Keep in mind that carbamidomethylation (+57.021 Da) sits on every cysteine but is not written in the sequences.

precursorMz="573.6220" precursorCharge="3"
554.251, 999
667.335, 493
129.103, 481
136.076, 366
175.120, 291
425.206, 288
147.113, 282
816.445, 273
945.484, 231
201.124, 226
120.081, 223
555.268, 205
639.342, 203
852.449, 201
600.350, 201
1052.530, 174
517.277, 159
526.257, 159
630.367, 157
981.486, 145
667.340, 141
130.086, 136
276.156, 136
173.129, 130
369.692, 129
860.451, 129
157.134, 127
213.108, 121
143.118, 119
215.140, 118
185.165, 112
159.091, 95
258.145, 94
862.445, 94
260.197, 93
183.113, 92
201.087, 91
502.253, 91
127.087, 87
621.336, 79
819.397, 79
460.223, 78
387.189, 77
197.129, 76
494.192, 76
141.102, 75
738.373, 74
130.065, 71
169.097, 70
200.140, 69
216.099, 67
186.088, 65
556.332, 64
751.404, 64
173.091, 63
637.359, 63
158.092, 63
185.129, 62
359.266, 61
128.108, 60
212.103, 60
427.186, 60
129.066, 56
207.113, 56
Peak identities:
147.113: y1
260.197: y2
359.266: y3
637.359: y5
751.404: y6
852.449: y7
981.486: y8
1052.530: y9
425.206: b3
213.108: b3++
554.251: b4
667.335: b5
738.373: b6
369.692: b6++
129.103: y1-H2O
130.086: y1-NH3
526.257: a4
639.342: a5
494.192: TNYD internal
136.076: immonium Y
Sequence: RMHELAETNYDVIK (99%)
Modified residues: none | Chemical formula: C74H119N21O24S | Theoretical neutral mass: 1717.8458 Da | Precursor error: -0.9 ppm | Cleavages seen: 10 of 13 | Neutral mass: 1717.844 Da | Order taken from the database: R1-H3, Y10-D11

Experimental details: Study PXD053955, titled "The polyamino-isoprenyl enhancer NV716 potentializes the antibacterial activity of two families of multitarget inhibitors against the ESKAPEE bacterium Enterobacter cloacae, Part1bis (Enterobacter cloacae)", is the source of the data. The specimen is from Enterobacter cloacae. Experimental condition: strain: ATCC 23355; material: cell lysate; extract: streptavidin enrichment of click-labelled proteins. Digestion enzyme: trypsin. Instrument | Q Exactive Plus. Fragment m/z values are singly charged equivalents where a charge could be assigned, and as recorded otherwise.